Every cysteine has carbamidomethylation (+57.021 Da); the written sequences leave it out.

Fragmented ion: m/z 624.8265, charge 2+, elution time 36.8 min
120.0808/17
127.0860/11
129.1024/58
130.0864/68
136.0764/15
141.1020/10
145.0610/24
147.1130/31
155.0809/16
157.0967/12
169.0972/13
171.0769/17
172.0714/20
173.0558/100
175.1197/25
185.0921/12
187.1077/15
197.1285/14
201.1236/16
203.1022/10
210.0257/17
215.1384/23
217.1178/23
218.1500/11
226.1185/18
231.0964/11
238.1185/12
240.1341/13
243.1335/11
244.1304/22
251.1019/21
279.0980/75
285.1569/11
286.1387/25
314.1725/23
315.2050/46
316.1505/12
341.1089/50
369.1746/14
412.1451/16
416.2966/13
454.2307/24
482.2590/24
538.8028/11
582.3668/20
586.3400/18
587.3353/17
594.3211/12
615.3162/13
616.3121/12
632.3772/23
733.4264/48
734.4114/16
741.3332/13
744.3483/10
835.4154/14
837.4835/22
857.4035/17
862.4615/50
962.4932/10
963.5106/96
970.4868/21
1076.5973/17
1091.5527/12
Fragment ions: y1 +K (147.1130); y3 +IR (416.2966); y5 +SE (632.3772); y6 +T (733.4264); y7 +E (862.4615); y8 +T (963.5106); y8²⁺ (482.2590); y9 +I (1076.5973); y9²⁺ (538.8028); b1 +[Carbamyl]-E (173.0558); b2 +I (286.1387); y1-H2O (129.1024); y1-NH3 (130.0864); b3-H2O (369.1746); a1 (145.0610); precursor-NH3²⁺ (616.3121)
Interpretation: [Carbamyl]-EITETSEIRK (90%)
Error: +2.2 ppm
Matched intensity: 41%
Bonds covered: 7 of 9
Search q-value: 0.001
Residues the ladder does not order: S6-E7, I8-R9

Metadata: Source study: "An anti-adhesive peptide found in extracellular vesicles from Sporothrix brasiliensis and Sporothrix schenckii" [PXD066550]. The sample under study is from Sporothrix sp. The enzyme used for digestion was trypsin. Which instrument and fragmentation? Orbitrap Exploris 480 and HCD.